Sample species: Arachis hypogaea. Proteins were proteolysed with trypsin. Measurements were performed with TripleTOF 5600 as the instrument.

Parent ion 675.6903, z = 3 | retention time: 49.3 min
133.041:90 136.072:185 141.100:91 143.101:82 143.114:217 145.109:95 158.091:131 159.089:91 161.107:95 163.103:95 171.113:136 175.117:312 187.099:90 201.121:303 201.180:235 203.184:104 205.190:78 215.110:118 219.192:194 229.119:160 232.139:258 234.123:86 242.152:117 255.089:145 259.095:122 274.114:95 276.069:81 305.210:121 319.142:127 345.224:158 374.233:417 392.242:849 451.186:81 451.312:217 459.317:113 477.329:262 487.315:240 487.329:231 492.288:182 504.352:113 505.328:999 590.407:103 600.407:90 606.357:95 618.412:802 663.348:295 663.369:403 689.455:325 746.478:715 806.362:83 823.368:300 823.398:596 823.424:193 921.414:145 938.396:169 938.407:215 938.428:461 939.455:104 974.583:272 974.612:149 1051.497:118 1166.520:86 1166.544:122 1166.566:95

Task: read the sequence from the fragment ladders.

The precursor ion at m/z 675.6903 carries charge 3+, so its neutral mass is 2024.049 Da.

Starting from water plus a proton (19.018), the y series reads from the C-terminus:
y1 175.117: +156.099 = R
y2 232.139: +57.022 = G
y3 345.224: +113.085 = L/I
y4 492.288: +147.064 = F
y6 663.348: +171.060 = a mass that would fit G + N
y7 823.398: +160.050 = C(+57.02)
y8 938.407: +115.009 = a gap consistent with D
y9 1051.497: +113.090 = L/I
y10 1166.520: +115.023 = D
Gap from the last y ion to MH+: 858.54 = an unassigned stretch

b-ion series, N-terminus onward, starting at 1.007 (a proton):
b1 392.242: +391.235 = S with the terminal +304.21
b2 505.328: +113.086 = L/I
b3 618.412: +113.084 = L/I
b4 689.455: +71.043 = A
b5 746.478: +57.023 = G
b7 974.583: +228.105 = a mass that would fit D + L/I, or E + V, or M + P, or N + N

Between the cleavages of b 746.478 and y 1166.520, by the precursor mass: 113.07 = L/I

So far the sequence reads [+304.2054]-SLLAGLDL[gap 115.009]C[+57.0215][gap 171.060]FLGR, with masses in place of the unread parts. Leu and Ile weigh the same, so both are written L.

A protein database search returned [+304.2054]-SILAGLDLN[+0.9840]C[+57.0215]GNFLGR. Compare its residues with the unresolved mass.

Gap 115.009 -> N[+0.9840] (115.027)
Gap 171.060 -> GN (171.064)
Whole peptide: calculated 2024.067 Da, measured 2024.049.

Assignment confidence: very high, 99%
Assigned peaks:
  158.091 y_1-NH3
  171.113 internal GL
  175.117 y_1
  201.121 internal LD-CO
  215.110 y_2-NH3
  229.119 internal LD
  232.139 y_2
  305.210 tag ion
  319.142 internal GNF
  345.224 y_3
  392.242 b_1
  477.329 a_2
  487.315 b_2-H2O
  492.288 y_4
  505.328 b_2
  590.407 a_3
  600.407 b_3-H2O
  618.412 b_3
  663.348 y_6
  689.455 b_4
  746.478 b_5
  806.362 y_7-NH3
  823.398 y_7
  938.407 y_8
  974.583 b_7
  1051.497 y_9
  1166.520 y_10